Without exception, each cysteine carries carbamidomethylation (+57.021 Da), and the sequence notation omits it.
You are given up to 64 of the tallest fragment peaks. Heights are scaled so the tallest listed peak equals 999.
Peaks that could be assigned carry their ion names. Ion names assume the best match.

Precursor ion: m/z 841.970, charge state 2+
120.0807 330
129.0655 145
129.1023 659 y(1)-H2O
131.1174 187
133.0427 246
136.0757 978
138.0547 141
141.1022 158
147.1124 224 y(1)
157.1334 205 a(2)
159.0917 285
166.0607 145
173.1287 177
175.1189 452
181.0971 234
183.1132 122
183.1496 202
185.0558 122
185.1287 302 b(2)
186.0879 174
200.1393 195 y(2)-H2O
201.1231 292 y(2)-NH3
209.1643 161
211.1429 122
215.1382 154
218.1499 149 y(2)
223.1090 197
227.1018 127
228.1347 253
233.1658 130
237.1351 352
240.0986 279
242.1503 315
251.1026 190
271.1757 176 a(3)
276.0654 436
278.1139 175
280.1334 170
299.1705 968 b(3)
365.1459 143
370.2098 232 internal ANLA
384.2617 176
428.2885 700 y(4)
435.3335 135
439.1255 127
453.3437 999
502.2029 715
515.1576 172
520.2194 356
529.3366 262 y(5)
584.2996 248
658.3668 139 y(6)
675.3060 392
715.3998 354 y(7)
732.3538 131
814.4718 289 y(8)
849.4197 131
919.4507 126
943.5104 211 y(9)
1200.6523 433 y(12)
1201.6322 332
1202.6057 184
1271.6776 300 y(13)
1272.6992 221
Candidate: IANLASGLEVGETPIAK
Match probability: 99%
Mods: none
Bond coverage: 12 of 16
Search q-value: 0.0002
Organism: Elysia crispata
Observed mass: 1681.925 Da
Stretches of unproven order: I1-A2, S6-L8, P14-I15

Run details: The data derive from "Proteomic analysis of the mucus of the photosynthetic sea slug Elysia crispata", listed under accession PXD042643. The sample was taken from Elysia crispata. Sample details: material: mucus; time: adult. Protease for the digest: trypsin. Fragmentation was carried out by HCD, with Q Exactive as the instrument.